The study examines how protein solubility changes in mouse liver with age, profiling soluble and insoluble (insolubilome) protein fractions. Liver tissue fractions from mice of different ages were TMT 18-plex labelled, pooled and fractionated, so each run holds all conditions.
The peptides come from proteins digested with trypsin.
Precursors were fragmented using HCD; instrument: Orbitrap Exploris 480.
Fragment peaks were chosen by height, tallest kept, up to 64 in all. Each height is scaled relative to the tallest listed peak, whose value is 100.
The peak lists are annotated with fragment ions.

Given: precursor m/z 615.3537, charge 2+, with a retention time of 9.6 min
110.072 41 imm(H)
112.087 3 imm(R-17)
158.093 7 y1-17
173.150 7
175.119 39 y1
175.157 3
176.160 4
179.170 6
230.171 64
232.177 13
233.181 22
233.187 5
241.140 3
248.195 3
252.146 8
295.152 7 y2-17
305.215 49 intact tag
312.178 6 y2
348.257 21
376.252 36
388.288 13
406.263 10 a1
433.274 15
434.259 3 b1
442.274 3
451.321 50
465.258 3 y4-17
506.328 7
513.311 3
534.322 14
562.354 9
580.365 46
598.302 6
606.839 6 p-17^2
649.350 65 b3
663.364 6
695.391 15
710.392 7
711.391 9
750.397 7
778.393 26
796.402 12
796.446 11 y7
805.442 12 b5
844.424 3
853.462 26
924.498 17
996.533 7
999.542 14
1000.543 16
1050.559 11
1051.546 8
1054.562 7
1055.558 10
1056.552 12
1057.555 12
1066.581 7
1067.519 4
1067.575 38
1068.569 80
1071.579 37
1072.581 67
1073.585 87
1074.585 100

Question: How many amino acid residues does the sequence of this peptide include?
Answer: Residue count: 8.

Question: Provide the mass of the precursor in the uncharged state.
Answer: Using (m/z − 1.00728) × 2, the mass is 1228.693 Da.

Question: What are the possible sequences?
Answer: (tmtpro)-ENTVGLHR
P(correct): 98%
Also possible: n/a